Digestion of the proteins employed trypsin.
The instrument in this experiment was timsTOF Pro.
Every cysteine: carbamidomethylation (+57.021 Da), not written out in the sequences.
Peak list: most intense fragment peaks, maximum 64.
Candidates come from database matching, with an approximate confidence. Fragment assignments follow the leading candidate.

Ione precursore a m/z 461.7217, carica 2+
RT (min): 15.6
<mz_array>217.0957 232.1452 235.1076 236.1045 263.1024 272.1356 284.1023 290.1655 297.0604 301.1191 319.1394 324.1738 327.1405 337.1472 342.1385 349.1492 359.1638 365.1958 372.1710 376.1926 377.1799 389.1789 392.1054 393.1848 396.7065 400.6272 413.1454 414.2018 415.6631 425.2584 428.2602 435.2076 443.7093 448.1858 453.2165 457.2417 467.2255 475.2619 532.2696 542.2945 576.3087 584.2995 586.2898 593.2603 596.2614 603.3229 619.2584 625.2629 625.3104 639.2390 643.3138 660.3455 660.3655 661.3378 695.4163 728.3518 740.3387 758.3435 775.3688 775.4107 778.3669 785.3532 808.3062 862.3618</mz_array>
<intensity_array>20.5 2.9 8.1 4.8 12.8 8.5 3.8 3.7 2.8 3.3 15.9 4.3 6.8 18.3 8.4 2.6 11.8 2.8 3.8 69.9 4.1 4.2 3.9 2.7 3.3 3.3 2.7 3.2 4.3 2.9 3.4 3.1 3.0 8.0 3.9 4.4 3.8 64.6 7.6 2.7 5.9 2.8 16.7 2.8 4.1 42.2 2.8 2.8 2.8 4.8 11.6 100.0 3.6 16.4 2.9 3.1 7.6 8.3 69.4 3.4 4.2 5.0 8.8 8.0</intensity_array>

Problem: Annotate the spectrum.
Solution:
235.1076	a_2
263.1024	b_2
272.1356	y_3-NH3
359.1638	y_4-NH3
376.1926	y_4
448.1858	b_4
453.2165	p-NH3++
475.2619	y_5
586.2898	y_6-NH3
603.3229	y_6
643.3138	y_7-NH3
660.3455	y_7
758.3435	y_8-NH3
775.3688	y_8

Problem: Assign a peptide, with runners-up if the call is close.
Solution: FDGQVSGGR
Match confidence: 99%
Next best: none found